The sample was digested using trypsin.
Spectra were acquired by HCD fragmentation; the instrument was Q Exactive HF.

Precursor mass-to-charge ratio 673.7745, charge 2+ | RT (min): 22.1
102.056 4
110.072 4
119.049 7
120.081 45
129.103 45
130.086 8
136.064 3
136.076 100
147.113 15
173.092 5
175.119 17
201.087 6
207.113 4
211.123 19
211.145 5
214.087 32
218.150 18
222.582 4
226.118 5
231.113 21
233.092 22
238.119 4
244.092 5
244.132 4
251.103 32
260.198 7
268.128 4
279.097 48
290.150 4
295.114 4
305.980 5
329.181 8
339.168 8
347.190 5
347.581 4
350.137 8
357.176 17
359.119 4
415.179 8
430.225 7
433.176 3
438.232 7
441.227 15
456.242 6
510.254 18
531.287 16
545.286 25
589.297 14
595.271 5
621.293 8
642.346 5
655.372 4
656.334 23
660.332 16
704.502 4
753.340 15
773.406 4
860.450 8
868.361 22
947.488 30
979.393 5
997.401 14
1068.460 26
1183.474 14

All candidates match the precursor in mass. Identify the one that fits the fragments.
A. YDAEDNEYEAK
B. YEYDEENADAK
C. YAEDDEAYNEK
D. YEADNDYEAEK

A: YDAEDNEYEAK. b and y ions matched in the spectrum: 10 for A, 3 for B, 4 for C and 4 for D.

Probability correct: 0.99
Interpreted peaks: {"imm. Y": 136.076, "b(2)": 279.097, "y(1)-H2O": 129.103, "a(2)": 251.103, "y(7)": 868.361, "y(2)": 218.150, "y(4)": 510.254, "y(6)": 753.340, "y(1)": 147.113, "y(8)": 997.401, "y(10)": 1183.474, "y(3)-H2O": 329.181, "y(1)-NH3": 130.086, "b(3)": 350.137, "y(5)-H2O": 621.293, "AE internal": 201.087, "y(8)-H2O": 979.393, "NE internal": 244.092, "AE-CO internal": 173.092, "y(3)": 347.190, "EDN internal": 359.119, "imm. E": 102.056}